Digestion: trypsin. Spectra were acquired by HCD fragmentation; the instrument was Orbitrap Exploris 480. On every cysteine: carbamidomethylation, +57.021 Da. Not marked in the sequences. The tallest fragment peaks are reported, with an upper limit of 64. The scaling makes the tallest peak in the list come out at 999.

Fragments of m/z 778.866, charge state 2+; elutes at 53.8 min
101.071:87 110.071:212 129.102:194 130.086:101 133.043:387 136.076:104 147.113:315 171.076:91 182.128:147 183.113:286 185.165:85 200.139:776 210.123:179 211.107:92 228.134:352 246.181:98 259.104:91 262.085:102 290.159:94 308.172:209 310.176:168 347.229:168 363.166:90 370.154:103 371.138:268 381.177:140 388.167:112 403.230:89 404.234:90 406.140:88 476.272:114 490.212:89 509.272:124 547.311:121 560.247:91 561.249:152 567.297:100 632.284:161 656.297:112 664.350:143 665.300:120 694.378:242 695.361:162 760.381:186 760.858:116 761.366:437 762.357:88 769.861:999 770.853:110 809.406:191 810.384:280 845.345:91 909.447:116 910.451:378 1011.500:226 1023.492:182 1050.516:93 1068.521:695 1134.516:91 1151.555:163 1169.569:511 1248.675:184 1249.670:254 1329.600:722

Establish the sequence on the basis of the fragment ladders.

Precursor neutral mass is 1555.717 Da (m/z 778.866, charge state 2+).

Beginning at water plus a proton (19.018), read the y ions from the C-terminus:
y1 147.113: +128.095 = K
y2 246.181: +99.068 = V
y3 347.229: +101.048 = T
y4 476.272: +129.043 = E
y5 547.311: +71.039 = A
y6 694.378: +147.067 = F
y7 809.406: +115.028 = D
y8 910.451: +101.045 = T
y9 1011.500: +101.049 = T
y10 1068.521: +57.021 = G
y11 1169.569: +101.048 = T
y12 1329.600: +160.031 = C(+57.02)
MH+ minus the last y ion: 227.12 = perhaps A + R, or L/I + N, or Q + V (order unknown)

b series, N-terminal end first, starting from the mass of a proton (1.007):
b2 228.134: +227.127 = perhaps A + R, or L/I + N, or Q + V (order unknown)
b3 388.167: +160.033 = C(+57.02)

These steps get as far as [227.127]CTGTTDFAETVK, leaving the gaps open.

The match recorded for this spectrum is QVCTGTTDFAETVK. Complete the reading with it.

227.127 Da is QV, whose residues add up to 227.127.
The peptide's calculated mass is 1555.719 Da.

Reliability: confident, 99%
Assigned peaks:
- 147.113: y1
- 246.181: y2
- 347.229: y3
- 476.272: y4
- 547.311: y5
- 694.378: y6
- 809.406: y7
- 910.451: y8
- 1011.500: y9
- 1068.521: y10
- 1169.569: y11
- 1329.600: y12
- 665.300: y12²⁺
- 228.134: b2
- 388.167: b3
- 129.102: y1-H2O
- 130.086: y1-NH3
- 1050.516: y10-H2O
- 1151.555: y11-H2O
- 656.297: y12-H2O²⁺
- 210.123: b2-H2O
- 211.107: b2-NH3
- 370.154: b3-H2O
- 371.138: b3-NH3
- 845.345: b8-H2O
- 101.071: a1
- 200.139: a2
- 769.861: prec-H2O²⁺
- 262.085: int. CT
- 133.043: C(cam) immonium
Another precursor seems to contribute: SGNM(+15.99)QNVDWAQYK, charge 2, m/z 778.84; its peaks: b3 259.104, y2 310.176, b4 406.140, y4 509.272, y6 810.384, y7 909.447, y8 1023.492